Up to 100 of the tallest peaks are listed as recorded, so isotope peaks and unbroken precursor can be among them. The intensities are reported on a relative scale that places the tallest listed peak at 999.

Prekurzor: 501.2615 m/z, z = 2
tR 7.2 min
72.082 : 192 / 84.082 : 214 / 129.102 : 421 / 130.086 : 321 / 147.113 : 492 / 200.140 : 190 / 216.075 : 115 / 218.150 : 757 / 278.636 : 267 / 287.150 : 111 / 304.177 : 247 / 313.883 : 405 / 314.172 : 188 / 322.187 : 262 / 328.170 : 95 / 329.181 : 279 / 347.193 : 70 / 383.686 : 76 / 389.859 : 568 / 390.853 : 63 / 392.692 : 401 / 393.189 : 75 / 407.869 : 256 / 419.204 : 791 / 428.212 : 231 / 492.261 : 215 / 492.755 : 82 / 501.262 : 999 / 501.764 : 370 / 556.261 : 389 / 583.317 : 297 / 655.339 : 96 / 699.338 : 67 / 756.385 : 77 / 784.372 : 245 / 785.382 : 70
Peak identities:
- y1, 147.113
- y2, 218.150
- y3, 347.193
- y5, 583.317
- b2, 304.177
- b3, 419.204
- b4, 556.261
- b4^2+, 278.636
- b5, 655.339
- b5^2+, 328.170
- b6, 784.372
- b6^2+, 392.692
- b7^2+, 428.212
- y1-18, 129.102
- y1-17, 130.086
- y2-18, 200.140
- y3-18, 329.181
- b2-17, 287.150
- b6-18^2+, 383.686
- a6, 756.385
- precursor-18^2+, 492.261
- precursor-17^2+, 492.755
- precursor^2+, 501.262
- imm. V, 72.082
- imm. K-17, 84.082
- precursor^2+ isotope, 501.764
- b6 isotope, 785.382
Candidate sequences:
1. FRN[+0.9840]HVEAK [99%]
PTMs: deamidation on N3; Monoisotopic mass: 1000.5090 Da; Share of listed intensity explained: 80%; Species: Frankia alni; Neutral mass: 1000.508 Da; Residues whose order the peaks leave open: F1-R2

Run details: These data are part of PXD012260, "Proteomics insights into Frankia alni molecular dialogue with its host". The origin of the sample is Frankia alni ACN14a. Experimental condition: strain: ACN14a. Proteins were cut into peptides with trypsin. Acquisition was done on Q Exactive.